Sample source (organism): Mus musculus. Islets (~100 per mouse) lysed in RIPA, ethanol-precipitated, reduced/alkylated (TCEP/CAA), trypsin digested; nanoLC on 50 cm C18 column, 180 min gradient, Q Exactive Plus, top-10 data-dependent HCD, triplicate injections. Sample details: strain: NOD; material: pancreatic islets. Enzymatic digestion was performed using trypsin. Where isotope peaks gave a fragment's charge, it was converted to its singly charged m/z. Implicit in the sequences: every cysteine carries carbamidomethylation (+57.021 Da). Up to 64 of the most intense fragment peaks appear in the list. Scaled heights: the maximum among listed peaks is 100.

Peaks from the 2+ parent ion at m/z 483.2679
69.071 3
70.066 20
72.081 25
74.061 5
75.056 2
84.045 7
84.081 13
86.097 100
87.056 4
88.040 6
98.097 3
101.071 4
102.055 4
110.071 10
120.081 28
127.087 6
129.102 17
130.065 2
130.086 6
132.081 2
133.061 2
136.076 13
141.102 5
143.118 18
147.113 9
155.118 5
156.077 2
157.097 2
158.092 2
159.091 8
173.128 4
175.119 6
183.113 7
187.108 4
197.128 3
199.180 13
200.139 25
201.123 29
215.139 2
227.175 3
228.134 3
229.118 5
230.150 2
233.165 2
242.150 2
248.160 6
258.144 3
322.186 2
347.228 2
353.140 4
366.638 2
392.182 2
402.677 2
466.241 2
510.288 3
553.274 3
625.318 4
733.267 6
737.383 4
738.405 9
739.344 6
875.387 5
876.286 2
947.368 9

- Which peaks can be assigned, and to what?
  147.113 y1, 248.160 y2, 347.228 y3, 510.288 y4, 625.318 y5, 738.405 y6, 228.134 b2, 129.102 y1-H2O, 130.086 y1-NH3, 230.150 y2-H2O, 87.056 a1, 200.139 a2, 173.128 internal VT-CO, 183.113 internal VT-H2O, 199.180 internal IL-CO, 201.123 internal VT, 227.175 internal IL, 229.118 internal LD, 392.182 internal LDY, 72.081 imm V, 74.061 imm T, 84.081 imm K-NH3, 86.097 imm L/I, 88.040 imm D, 136.076 imm Y

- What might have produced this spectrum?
  NILDYVTK (99%)

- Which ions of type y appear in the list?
  y1, y2, y3, y4, y5 and y6.

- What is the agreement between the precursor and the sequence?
  Error in ppm: -1.8 (calculated m/z 483.2687).